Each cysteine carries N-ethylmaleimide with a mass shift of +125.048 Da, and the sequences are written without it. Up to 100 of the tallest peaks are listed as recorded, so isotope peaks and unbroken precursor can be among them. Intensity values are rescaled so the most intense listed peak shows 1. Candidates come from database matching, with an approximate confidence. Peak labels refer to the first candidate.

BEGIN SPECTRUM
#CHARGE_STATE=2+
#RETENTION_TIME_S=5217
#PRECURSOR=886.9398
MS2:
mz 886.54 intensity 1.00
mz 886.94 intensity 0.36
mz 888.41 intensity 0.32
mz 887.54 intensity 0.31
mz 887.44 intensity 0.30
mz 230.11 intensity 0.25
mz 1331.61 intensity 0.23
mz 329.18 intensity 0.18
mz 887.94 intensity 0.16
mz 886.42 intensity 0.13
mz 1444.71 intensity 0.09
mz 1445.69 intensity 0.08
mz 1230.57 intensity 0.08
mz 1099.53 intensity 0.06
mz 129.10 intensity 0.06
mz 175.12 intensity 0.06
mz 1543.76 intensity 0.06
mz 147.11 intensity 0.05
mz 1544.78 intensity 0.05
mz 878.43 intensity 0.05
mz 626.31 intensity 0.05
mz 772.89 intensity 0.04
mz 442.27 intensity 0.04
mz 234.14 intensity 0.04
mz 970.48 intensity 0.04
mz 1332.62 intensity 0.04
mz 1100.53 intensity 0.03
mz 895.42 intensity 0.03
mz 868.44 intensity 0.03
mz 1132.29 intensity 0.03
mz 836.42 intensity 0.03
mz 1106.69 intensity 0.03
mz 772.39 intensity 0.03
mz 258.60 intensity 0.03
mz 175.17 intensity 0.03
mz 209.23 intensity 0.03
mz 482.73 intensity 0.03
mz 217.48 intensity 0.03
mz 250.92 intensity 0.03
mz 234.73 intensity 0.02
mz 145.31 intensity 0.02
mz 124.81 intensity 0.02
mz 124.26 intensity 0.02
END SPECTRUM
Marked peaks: 147.11 = y1 +K; 234.14 = y2 +S; 626.31 = y6; 970.48 = y9 +SEK; 1099.53 = y10 +E; 1230.57 = y11 +M; 1331.61 = y12 +T; 1444.71 = y13 +I; 1543.76 = y14 +V; 772.39 = y14^2+; 836.42 = y15^2+ +Q; 230.11 = b2 +TQ; 329.18 = b3 +V; 442.27 = b4 +I; 129.10 = y1-H2O; 878.43 = precursor-NH3^2+; 886.94 = precursor^2+; 772.89 = y14^2+ iso1; 887.44 = precursor^2+ iso1; 887.94 = precursor^2+ iso2; 1100.53 = y10 iso1; 1332.62 = y12 iso1; 1544.78 = y14 iso1
Peptide call: TQVITMESEKGSTFSK
Certainty: confident, 99%
Elemental formula: C75H125N19O28S | Calculated monoisotopic mass: 1771.8662 Da | Mass error: -0.7 ppm | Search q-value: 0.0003 | Taxon: Drosophila melanogaster | Residues whose order the peaks leave open: S8-K10, G11-F14

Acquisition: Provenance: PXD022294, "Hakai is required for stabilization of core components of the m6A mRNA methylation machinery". This one is from Drosophila melanogaster. The sample: strain: S2R+; material: cells; genotype: control knockdown (lacZ dsRNA). Proteins were cut into peptides with trypsin. Fragment spectra were generated by HCD and measured on Q Exactive Plus.